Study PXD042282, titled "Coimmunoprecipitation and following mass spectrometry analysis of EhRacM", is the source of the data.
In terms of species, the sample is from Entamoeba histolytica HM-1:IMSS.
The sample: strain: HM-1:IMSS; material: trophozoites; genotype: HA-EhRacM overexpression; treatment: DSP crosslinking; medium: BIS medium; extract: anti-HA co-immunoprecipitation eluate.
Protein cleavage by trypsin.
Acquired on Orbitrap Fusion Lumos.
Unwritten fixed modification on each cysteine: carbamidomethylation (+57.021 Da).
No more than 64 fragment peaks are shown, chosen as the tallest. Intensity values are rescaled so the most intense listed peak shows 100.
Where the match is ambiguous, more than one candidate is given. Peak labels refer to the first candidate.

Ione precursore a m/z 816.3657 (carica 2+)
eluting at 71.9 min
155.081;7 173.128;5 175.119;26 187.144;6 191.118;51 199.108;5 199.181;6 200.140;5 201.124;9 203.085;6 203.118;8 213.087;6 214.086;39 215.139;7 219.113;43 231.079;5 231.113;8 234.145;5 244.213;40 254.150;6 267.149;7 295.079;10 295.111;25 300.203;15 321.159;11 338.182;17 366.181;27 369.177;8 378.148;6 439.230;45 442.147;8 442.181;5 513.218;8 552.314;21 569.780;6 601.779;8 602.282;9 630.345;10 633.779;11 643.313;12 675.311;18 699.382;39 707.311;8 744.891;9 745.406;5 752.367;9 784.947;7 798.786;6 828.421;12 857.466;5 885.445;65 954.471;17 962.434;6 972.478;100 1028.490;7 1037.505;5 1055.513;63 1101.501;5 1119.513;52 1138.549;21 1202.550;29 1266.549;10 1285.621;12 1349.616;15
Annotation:
  175.119 y1
  187.144 int LT-CO
  191.118 a2
  215.139 int LT
  219.113 b2
  295.079 int M(ox)M(ox)
  295.111 int FM(ox)
  321.159 y2-NH3
  338.182 y2
  366.181 b3
  439.230 y3
  442.147 int FM(ox)M(ox)
  442.181 int FFM(ox)
  513.218 b4
  552.314 y4
  601.779 y10-CH4SO++
  602.282 y10-CH4SO++ M+1
  633.779 y10++
  675.311 y11-CH4SO++
  699.382 y5
  707.311 y11++
  828.421 y6
  885.445 y7
  954.471 y8-H2O
  972.478 y8
  1055.513 y9-CH4SO
  1101.501 y9-H2O
  1119.513 y9
  1202.550 y10-CH4SO
  1266.549 y10
  1349.616 y11-CH4SO
Assignment: AFFM(ox)M(ox)SGEFLTYR, near certain
Modified residues: oxidation on M4 and oxidation on M5; Chemical formula: C75H106N16O21S2; Monoisotopic mass: 1630.7160 Da; Error: +0.5 ppm; Bond coverage: 11 of 12; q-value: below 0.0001; Precursor neutral mass: 1630.717 Da